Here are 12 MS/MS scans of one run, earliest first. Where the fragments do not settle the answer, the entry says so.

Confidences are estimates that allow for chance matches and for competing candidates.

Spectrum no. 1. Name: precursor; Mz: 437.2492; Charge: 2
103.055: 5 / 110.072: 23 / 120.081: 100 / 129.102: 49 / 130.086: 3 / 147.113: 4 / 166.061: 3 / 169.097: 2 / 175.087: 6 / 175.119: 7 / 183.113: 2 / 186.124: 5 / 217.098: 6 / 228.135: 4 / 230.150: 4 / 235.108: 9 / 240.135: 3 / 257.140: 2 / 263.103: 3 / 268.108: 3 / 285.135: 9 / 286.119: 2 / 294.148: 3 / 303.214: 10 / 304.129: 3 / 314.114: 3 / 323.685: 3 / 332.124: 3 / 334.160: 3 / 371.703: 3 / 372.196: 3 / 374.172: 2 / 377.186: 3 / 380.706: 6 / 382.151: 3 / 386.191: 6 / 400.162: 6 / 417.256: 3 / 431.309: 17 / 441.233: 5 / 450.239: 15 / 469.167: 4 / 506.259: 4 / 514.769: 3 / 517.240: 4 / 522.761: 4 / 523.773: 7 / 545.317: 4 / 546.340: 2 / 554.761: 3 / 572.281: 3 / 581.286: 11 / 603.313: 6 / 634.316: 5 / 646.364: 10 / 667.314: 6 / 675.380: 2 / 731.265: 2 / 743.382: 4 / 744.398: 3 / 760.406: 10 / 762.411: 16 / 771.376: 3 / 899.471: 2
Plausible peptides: {"INTQNKR": 0.90}
Annotation: y1 175.119, y2 303.214, y3 417.256, y4 545.317, y5 646.364, y5^2 323.685, y6 760.406, y6^2 380.706, b2 228.135, y6-17 743.382, y6-18^2 371.703, y6-17^2 372.196

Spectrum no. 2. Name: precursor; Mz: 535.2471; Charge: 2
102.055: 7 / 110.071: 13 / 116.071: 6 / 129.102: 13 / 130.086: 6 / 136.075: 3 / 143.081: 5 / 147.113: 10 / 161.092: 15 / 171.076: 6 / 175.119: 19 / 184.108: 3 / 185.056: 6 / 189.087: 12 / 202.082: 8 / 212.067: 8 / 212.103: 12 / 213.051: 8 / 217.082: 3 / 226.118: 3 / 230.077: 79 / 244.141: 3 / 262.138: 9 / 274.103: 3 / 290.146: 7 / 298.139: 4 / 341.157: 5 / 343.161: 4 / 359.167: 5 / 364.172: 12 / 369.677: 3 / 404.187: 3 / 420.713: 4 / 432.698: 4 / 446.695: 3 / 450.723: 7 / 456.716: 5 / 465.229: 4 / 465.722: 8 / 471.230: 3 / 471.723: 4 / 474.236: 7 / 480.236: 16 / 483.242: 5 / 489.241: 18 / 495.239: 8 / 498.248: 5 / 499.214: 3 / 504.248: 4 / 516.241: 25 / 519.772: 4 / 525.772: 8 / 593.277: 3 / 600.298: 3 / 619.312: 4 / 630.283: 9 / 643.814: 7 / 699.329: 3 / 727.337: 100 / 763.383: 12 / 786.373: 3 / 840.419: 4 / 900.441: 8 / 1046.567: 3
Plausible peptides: {"DNLPNPEDR": 0.99}
Annotation: y1 175.119, y2 290.146, y4 516.241, y5 630.283, y6 727.337, y6^2 364.172, y7 840.419, y7^2 420.713, b2 230.077, b3 343.161, y4-17 499.214, b2-18 212.067, b2-17 213.051, a2 202.082, int(PN-28) 184.108, int(PN) 212.103, immonium E 102.055

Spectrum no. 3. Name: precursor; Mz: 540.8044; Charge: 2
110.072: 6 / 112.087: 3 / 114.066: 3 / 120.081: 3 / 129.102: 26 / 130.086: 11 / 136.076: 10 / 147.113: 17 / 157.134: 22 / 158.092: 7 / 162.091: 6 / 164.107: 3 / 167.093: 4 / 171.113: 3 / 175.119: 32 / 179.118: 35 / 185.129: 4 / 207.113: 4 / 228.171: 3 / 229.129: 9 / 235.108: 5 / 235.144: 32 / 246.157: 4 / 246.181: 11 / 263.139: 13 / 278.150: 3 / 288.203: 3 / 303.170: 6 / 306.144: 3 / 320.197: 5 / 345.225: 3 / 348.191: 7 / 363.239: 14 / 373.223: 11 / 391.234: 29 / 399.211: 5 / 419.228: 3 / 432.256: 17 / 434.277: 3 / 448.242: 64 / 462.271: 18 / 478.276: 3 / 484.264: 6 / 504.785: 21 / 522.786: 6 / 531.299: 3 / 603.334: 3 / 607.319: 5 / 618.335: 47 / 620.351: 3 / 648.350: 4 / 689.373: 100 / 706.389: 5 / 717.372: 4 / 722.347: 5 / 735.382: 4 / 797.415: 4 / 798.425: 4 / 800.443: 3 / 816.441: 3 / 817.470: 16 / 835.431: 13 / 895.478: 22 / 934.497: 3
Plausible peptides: {"IGLH[+57.0215]EVEVK": 0.40}
Annotation: y1 147.113, y2 246.181, y5 603.334, y6 797.415, y6^2 399.211, y8^2 484.264, b2 171.113, b4 478.276, b5 607.319, b6 706.389, b7 835.431, b8 934.497, y1-18 129.102, y1-17 130.086, y2-18 228.171, immonium H 110.072

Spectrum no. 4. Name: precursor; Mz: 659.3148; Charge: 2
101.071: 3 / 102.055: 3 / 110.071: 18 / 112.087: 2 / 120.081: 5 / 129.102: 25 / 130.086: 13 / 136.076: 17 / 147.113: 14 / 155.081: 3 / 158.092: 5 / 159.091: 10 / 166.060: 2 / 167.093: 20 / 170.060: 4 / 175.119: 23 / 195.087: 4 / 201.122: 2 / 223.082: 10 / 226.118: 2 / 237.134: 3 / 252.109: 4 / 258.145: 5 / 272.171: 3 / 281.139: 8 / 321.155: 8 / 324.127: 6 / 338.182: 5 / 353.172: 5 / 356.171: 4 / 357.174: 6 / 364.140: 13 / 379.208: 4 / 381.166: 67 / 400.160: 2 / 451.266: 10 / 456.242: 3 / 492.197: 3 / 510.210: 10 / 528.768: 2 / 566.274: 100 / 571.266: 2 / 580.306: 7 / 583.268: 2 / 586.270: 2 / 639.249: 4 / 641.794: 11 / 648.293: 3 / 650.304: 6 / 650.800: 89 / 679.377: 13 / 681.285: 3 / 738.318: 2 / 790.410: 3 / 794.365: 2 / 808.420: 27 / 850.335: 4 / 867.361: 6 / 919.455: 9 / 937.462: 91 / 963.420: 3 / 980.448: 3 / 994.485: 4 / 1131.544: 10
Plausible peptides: {"WH[+57.0215]EEVEIYR": 0.75}
Annotation: y1 175.119, y2 338.182, y3 451.266, y4 580.306, y5 679.377, y6 808.420, y7 937.462, y8 1131.544, y8^2 566.274, b2 381.166, b3 510.210, b4 639.249, b5 738.318, b6 867.361, b7 980.448, y1-17 158.092, y2-17 321.155, y6-18 790.410, y7-18 919.455, b3-18 492.197, a2 353.172, p-18^2 650.304, p-17^2 650.800, immonium E 102.055, immonium H 110.071, immonium R-17 112.087, immonium Y 136.076, immonium W 159.091

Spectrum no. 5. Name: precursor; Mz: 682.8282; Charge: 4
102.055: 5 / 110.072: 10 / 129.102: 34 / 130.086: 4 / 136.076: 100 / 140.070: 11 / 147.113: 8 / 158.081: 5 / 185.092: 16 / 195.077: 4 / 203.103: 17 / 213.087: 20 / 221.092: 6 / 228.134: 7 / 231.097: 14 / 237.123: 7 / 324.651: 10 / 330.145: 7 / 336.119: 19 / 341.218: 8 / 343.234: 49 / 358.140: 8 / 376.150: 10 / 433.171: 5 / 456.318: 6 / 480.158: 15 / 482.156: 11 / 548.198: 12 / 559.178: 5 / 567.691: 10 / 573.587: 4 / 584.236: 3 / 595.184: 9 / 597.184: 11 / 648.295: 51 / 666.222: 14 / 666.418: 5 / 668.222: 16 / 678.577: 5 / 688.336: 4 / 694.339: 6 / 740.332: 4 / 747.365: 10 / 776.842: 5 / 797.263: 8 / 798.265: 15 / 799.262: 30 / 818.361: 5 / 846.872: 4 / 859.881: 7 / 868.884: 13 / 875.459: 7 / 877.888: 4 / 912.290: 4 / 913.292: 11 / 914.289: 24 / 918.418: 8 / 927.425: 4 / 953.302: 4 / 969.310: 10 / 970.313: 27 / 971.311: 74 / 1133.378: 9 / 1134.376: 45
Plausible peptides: {"HTTERDFH[+57.0215]VDEQTTVKVPMMNR": 0.25, "HTTERDFHVDE[+57.0215]QTTVKVPMMNR": 0.05}
Annotation (first sequence): y5 648.295, y5^2 324.651, y6 747.365, y7 875.459, b6 740.332, b12^2 776.842, b14^2 877.888, b15^2 927.425, b17^3 694.339, b13-18^2 818.361, b14-18^2 868.884, b15-18^2 918.418, p-17^4 678.577, immonium E 102.055, immonium H 110.072

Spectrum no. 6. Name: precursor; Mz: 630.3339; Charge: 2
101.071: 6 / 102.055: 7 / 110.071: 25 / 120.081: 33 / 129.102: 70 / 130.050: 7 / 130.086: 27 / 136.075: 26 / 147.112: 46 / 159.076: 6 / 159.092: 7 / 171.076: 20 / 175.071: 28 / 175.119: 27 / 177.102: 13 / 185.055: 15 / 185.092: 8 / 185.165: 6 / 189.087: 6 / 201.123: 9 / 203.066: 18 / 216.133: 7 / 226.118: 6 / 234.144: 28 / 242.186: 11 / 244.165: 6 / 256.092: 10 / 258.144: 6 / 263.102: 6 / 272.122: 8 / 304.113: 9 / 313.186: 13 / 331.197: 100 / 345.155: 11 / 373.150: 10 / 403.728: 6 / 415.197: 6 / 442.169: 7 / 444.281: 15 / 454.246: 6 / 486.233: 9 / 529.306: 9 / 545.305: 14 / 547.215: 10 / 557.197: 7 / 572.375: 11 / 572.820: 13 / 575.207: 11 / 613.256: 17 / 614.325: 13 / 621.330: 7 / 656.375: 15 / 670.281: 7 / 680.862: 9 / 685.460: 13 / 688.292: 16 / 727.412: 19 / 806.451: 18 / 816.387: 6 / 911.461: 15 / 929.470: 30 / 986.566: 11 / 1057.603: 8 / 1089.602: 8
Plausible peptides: {"DSAD[-18.0106]GFLKIPSK": 0.85}
Annotation: y1 147.112, y2 234.144, y3 331.197, y4 444.281, y5 572.375, y6 685.460, y9 986.566, y10 1057.603, y10^2 529.306, y11^2 572.820, b2 203.066, b6 575.207, b7 688.292, b8 816.387, b9 929.470, y1-18 129.102, y1-17 130.086, y2-18 216.133, y3-18 313.186, b2-18 185.055, b3-18 256.092, b6-18 557.197, b7-18 670.281, b9-18 911.461, a2 175.071, a6 547.215, p-18^2 621.330, int(SA) 159.076, int(PS) 185.092, int(LK) 242.186, int(AD[-18.0106]GF) 373.150, int(D[-18.0106]GFL) 415.197, immonium F 120.081

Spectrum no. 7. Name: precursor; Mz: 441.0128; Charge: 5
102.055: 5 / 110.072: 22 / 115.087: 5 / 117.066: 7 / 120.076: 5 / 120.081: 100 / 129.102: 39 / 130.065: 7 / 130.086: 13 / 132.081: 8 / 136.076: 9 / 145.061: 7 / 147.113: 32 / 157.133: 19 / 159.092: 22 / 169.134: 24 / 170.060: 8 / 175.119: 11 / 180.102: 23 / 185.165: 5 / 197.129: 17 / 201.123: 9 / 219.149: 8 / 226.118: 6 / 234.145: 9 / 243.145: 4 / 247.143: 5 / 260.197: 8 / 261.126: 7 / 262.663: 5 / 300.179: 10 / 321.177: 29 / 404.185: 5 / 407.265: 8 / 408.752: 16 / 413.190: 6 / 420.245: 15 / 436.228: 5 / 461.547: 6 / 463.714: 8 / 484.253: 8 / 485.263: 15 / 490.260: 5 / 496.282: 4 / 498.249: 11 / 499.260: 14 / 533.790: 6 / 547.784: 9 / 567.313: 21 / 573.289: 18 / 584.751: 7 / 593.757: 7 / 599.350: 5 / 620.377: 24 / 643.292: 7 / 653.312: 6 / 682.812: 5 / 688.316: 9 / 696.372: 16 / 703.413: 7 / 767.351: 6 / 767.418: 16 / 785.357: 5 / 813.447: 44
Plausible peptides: {"GSWVNKFPVEMTHN[+0.9840]HNFR": 0.98}
Annotation: y1 175.119, y3 436.228, y4 573.289, y5 688.316, y6^2 413.190, y7^2 463.714, y9^2 593.757, y10^2 643.292, y11^3 461.547, b2 145.061, y9-18^2 584.751, y11-18^2 682.812, a2 117.066, immonium E 102.055, immonium H 110.072, immonium F 120.081, immonium W 159.092

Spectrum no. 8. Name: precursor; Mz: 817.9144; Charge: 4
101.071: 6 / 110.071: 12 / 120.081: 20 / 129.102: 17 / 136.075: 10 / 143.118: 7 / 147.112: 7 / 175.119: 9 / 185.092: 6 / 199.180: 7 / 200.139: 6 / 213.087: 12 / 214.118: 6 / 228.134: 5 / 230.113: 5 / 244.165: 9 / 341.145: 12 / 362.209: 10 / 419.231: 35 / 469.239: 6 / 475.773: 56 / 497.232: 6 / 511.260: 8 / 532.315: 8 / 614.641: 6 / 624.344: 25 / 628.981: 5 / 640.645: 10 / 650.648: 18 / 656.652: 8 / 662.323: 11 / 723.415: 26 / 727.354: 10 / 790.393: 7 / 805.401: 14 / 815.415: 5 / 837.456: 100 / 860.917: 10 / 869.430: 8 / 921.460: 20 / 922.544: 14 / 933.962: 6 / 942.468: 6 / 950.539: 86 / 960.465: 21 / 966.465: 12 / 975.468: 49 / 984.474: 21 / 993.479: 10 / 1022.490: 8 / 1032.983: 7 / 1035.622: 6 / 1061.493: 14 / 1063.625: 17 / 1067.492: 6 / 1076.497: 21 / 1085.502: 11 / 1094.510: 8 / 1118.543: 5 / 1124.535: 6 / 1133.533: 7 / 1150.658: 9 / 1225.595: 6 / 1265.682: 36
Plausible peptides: no confident match

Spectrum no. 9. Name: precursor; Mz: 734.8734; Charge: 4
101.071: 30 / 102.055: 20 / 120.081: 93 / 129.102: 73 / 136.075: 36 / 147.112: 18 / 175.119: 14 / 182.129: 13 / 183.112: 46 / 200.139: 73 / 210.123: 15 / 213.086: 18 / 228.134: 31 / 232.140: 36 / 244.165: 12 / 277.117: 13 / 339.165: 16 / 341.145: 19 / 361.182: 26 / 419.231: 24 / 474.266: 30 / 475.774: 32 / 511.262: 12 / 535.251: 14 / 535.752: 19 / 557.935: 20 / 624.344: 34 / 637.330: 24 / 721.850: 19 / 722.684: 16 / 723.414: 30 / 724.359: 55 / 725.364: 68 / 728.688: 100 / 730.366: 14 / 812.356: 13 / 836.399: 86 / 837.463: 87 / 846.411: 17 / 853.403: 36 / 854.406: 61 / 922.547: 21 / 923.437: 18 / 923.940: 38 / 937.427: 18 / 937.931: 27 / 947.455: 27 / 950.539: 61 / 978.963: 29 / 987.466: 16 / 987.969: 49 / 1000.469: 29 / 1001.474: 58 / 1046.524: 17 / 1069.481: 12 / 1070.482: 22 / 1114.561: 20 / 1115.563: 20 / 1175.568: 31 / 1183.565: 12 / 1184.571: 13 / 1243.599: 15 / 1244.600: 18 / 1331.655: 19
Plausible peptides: {"RPQELVNLLSDPDQGVEVTGH[+57.0215]FETAK": 0.55, "RPQELVNLLSDPDQGVEVTGHFE[+57.0215]TAK": 0.15}
Annotation (first sequence): y1 147.112, y7 846.411, y8 947.455, y9 1046.524, y10 1175.568, y12 1331.655, y13^2 730.366, y15^2 836.399, y15^3 557.935, y17^2 937.427, b4 511.262, b5 624.344, b6 723.414, b7 837.463, b7^2 419.231, b8 950.539, b8^2 475.774, y1-18 129.102, y2-18 200.139, y13-17^2 721.850, a8 922.547, int(PDQ) 341.145, immonium Q 101.071, immonium E 102.055, immonium F 120.081, y17^2+i 937.931

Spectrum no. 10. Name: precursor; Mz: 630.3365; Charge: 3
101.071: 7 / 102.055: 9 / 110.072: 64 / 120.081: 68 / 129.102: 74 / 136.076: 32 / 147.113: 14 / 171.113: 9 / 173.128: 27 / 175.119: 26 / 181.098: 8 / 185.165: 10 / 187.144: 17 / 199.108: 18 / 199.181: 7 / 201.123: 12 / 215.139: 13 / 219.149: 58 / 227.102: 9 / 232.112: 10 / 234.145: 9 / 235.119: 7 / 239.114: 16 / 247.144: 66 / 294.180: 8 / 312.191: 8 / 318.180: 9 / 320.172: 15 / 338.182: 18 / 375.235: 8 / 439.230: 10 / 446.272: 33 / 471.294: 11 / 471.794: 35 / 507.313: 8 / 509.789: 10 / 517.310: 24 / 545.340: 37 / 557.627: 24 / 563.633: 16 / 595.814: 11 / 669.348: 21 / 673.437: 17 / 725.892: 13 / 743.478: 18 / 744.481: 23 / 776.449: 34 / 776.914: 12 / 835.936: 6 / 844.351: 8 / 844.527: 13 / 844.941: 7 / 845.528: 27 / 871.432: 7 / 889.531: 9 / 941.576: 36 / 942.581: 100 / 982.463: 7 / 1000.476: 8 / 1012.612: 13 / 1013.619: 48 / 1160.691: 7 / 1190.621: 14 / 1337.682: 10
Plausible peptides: {"SLHTLFGDELCKVASLR": 0.99}
Annotation: y1 175.119, y3 375.235, y4 446.272, y5 545.340, y6 673.437, y7 776.449, y8 889.531, y9^2 509.789, y11 1190.621, y11^2 595.814, y12 1337.682, y12^2 669.348, y13^2 725.892, y15^2 844.941, y15^3 563.633, b2 201.123, b3 338.182, b4 439.230, b8 871.432, b9 1000.476, y15-18^2 835.936, b3-18 320.172, b9-18 982.463, a2 173.128, int(LFG) 318.180, immonium E 102.055, immonium H 110.072, immonium F 120.081

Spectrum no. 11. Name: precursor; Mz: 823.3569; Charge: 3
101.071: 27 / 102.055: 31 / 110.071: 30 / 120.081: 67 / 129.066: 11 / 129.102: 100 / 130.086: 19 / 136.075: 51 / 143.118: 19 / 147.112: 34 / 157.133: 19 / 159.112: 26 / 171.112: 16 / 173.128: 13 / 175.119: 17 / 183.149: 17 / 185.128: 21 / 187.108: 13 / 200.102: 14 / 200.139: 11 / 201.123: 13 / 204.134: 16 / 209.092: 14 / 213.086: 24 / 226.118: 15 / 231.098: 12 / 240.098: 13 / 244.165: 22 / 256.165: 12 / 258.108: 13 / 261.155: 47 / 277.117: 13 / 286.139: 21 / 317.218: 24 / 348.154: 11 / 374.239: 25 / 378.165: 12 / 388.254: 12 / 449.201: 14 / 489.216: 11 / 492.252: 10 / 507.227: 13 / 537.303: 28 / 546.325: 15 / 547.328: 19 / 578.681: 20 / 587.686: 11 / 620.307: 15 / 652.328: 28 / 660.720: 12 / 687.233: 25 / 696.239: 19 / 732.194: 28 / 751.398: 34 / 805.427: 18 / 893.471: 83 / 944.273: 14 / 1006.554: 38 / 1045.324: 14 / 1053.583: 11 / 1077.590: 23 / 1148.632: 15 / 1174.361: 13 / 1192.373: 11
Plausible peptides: {"EPAC[+119.0041]DDPDTEQAALAAVDYINK": 0.85}
Annotation: y1 147.112, y2 261.155, y3 374.239, y4 537.303, y5 652.328, y6 751.398, y8 893.471, y9 1006.554, y10 1077.590, y11 1148.632, b10 1192.373, y1-18 129.102, y1-17 130.086, b2-18 209.092, b6-18 732.194, b8-18 944.273, b9-18 1045.324, b10-18 1174.361, a1 102.055, int(AAL) 256.165, int(AVD) 286.139, int(VDY) 378.165, int(AVDY) 449.201, immonium Q 101.071, immonium Y 136.075

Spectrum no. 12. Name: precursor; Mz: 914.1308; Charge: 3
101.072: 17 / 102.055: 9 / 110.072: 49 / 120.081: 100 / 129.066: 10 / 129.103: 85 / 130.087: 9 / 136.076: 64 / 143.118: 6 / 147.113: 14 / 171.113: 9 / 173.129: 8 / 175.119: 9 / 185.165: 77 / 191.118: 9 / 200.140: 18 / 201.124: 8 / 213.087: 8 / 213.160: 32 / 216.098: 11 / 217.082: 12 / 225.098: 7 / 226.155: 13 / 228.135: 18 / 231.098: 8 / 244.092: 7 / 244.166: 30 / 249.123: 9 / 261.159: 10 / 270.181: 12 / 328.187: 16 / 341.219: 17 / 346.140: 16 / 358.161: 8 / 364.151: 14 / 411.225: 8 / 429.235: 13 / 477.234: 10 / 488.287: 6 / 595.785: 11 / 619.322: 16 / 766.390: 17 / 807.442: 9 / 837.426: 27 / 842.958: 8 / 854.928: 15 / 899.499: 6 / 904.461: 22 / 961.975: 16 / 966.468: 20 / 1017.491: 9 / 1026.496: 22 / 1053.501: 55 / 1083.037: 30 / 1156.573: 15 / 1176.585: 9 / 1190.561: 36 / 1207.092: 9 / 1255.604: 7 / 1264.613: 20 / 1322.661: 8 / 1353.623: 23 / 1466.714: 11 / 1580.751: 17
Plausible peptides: {"LVDTFLEDVKNLYHSEAFSIN[-17.0265]FR": 0.70}
Annotation: y1 175.119, y5 619.322, y6 766.390, y7 837.426, y8 966.468, y9 1053.501, y10 1190.561, y10^2 595.785, y11 1353.623, y12 1466.714, y13 1580.751, y14^2 854.928, y15^2 904.461, y16^2 961.975, y17^2 1026.496, y18^2 1083.037, y19^2 1156.573, y20^2 1207.092, y21^2 1264.613, b2 213.160, b3 328.187, b4 429.235, y17-18^2 1017.491, y21-18^2 1255.604, b4-18 411.225, a2 185.165, int(SI-28) 173.129, int(NL-28) 200.140, int(SI) 201.124, int(DT) 217.082, int(HS) 225.098, int(NL) 228.135, int(TF) 249.123, int(FL) 261.159, int(DTF-18) 346.140, int(LED) 358.161, int(DTF) 364.151, int(DTFL) 477.234, immonium E 102.055, immonium H 110.072, immonium F 120.081, immonium Y 136.076

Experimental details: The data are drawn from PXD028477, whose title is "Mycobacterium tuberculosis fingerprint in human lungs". Species listed for the study: Homo sapiens and Mycobacterium tuberculosis H37Rv. Protein cleavage by trypsin. The mass spectrometer used for acquisition was Q Exactive HF-X.